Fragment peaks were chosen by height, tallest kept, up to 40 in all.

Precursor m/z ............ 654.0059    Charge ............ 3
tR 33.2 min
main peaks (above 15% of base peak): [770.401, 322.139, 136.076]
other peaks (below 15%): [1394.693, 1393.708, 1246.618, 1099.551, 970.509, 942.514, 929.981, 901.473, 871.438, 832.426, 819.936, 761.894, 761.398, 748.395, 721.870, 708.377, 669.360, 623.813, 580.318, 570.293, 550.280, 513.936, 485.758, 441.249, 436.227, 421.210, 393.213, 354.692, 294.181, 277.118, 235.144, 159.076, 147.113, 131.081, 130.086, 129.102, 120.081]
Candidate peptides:
- TGYVPGRTPAQYVEFFK (near certain, 99%)
Mods: none | Mass error: +3.5 ppm | Bond coverage: 11 of 16 | Organism: Akkermansia muciniphila | Precursor neutral mass: 1958.996 Da | Order not fixed by the main ion series: G6-T8, P9-Y12
Fragment annotation: 120.08 imm(F) | 129.10 y_1-H2O | 130.09 y_1-NH3 | 131.08 a_2 | 136.08 imm(Y) | 147.11 y_1 | 159.08 b_2 | 277.12 internal-EF | 294.18 y_2 | 322.14 b_3 | 393.21 a_4 | 421.21 b_4 | 441.25 y_3 | 570.29 y_4 | 580.32 internal-PGRTPA | 669.36 y_5 | 721.87 y_12 2+ | 761.40 y_13-H2O 2+ | 761.89 y_13-NH3 2+ | 770.40 y_13 2+ | 819.94 y_14 2+ | 832.43 b_8 | 901.47 y_15 2+ | 929.98 y_16 2+

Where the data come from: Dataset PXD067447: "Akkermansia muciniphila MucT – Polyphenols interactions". The origin of the sample is Akkermansia muciniphila ATCC BAA-835. Digestion of the proteins employed trypsin. Instrument = Orbitrap Exploris 480; fragmentation = HCD.